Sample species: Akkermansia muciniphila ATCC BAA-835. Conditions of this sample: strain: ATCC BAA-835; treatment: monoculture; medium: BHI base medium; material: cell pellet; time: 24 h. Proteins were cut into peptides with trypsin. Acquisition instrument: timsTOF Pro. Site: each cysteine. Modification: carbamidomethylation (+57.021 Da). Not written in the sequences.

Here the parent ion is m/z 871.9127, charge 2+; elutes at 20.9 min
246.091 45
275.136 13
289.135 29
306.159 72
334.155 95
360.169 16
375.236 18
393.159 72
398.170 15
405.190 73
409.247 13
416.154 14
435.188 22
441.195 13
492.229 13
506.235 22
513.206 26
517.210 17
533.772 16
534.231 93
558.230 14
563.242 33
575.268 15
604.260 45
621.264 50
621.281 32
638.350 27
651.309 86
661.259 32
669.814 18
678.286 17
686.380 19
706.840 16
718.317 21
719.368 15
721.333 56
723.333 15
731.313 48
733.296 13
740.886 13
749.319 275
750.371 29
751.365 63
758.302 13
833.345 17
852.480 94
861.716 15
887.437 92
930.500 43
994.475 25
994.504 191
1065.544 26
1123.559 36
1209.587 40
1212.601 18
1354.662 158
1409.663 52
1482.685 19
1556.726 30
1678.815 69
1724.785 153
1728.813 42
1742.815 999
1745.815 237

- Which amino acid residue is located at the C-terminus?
  Arginine, symbol R.

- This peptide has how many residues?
  It contains 15 residues.

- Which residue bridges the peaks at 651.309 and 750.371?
  Taking the difference yields 99.062, in agreement with valine (V), residue mass 99.068.

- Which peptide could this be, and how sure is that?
  WFAESGAPFVM[Oxidation]EVTR
Match confidence: secure, 99%
Other candidates: none

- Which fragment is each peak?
  y3 at 375.236 | y5 at 651.309 | y6 at 750.371 | y8 at 994.504 | y9 at 1065.544 | y11 at 1209.587 | y12 2+ at 669.814 | y13 at 1409.663 | y14 at 1556.726 | b2 at 334.155 | b3 at 405.190 | b4 at 534.231 | b5 at 621.264 | b6 at 678.286 | b7 at 749.319 | y6-CH4SO at 686.380 | y8-CH4SO at 930.500 | b7-H2O at 731.313 | a2 at 306.159 | a4 at 506.235 | precursor at 1742.815 | int(FAES) at 435.188

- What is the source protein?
  UTP--glucose-1-phosphate uridylyltransferase (Amuc_1741, B2UMK3), residues 228 to 242.

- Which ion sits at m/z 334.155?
  The peak at m/z 334.155 is b2: the first 2 residues (WF), charge 1+.